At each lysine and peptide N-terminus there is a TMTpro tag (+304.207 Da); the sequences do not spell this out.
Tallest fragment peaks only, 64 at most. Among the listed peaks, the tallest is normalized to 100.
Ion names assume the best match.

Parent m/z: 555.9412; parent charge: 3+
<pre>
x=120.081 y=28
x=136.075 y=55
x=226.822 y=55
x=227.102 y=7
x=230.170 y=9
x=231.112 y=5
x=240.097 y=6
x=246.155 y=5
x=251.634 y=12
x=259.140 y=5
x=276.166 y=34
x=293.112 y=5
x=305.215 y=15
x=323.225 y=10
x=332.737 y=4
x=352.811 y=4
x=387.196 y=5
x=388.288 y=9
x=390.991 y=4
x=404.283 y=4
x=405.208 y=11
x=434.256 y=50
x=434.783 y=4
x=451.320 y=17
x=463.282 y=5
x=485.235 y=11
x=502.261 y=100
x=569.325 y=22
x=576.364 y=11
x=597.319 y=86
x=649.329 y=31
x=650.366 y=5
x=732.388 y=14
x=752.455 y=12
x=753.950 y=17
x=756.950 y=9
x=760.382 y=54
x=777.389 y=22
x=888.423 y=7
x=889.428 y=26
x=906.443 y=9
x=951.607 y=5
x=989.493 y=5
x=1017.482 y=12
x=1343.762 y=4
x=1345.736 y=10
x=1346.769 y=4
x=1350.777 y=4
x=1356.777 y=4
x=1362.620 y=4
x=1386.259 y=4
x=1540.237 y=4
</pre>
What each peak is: y2 (276.166) | y3 (405.208) | y4 (502.261) | y4^2+ (251.634) | y5 (649.329) | y6 (777.389) | b1 (434.256) | b2 (597.319) | b3 (760.382) | b4 (889.428) | b5 (1017.482) | y2-NH3 (259.140) | y3-H2O (387.196) | y4-NH3 (485.235) | y7-H2O (888.423) | a2 (569.325) | a3 (732.388) | a5 (989.493) | internal PE (227.102) | internal YE (293.112) | Imm-F (120.081) | Imm-Y (136.075) | intact tag (305.215)
Proposed peptides:
- EYYEQFPETR - 0.99
PTMs: only the fixed ones
Monoisotopic mass: 1664.8007 Da
Matched intensity: 71%
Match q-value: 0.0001
Protein: Uncharacterized protein (Bd0183, Q6MRA8)
Neutral mass: 1664.802 Da

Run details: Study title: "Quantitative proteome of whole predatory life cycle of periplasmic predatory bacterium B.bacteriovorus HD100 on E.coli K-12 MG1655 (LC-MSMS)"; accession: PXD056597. Organism: Bdellovibrio bacteriovorus HD100. Sample details: strain: HD100 and K-12 MG1655; material: cell pellet; genotype: wild type; medium: Ca/HEPES buffer. Digestion was done with trypsin. The mass spectrometer was Orbitrap Fusion Lumos.